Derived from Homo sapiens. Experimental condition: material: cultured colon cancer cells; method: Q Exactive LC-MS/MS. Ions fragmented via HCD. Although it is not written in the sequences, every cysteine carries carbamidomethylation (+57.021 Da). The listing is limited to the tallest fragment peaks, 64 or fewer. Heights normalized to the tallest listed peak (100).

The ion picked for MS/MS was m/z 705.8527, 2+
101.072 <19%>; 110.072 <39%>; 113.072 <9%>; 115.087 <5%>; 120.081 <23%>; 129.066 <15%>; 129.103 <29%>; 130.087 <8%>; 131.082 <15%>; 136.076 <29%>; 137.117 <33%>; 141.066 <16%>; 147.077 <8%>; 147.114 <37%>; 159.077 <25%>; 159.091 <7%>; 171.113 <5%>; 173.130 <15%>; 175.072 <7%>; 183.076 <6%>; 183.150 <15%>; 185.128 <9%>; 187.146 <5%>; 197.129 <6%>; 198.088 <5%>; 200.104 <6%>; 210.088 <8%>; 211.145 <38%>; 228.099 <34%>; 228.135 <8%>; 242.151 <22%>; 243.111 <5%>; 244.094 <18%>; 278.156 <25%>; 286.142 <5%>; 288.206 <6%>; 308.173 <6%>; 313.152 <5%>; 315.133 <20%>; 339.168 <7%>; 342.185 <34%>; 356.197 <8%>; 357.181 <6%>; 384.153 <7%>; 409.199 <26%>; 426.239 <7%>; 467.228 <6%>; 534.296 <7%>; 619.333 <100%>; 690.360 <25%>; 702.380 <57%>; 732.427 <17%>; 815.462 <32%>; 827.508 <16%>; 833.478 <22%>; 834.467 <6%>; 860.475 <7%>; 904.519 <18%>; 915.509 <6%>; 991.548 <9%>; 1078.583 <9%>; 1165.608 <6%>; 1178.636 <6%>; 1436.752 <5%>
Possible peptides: {"GTSSSSATLPLMMK": 0.99}
PTMs: none; Chemical formula: C58H103N15O21S2; Monoisotopic mass: 1409.6894 Da; Matched intensity: 43%; Backbone bonds with an ion: 11 of 13; Residues whose order the peaks leave open: G1-T2, P10-L11
Labelled peaks:
| m/z | ion |
|---|---|
| 147.11 | y1 |
| 278.16 | y2 |
| 409.20 | y3 |
| 619.33 | y5 |
| 732.43 | y6 |
| 833.48 | y7 |
| 904.52 | y8 |
| 991.55 | y9 |
| 1078.58 | y10 |
| 1165.61 | y11 |
| 159.08 | b2 |
| 129.10 | y1-H2O |
| 130.09 | y1-NH3 |
| 815.46 | y7-H2O |
| 141.07 | b2-H2O |
| 228.10 | b3-H2O |
| 315.13 | b4-H2O |
| 131.08 | a2 |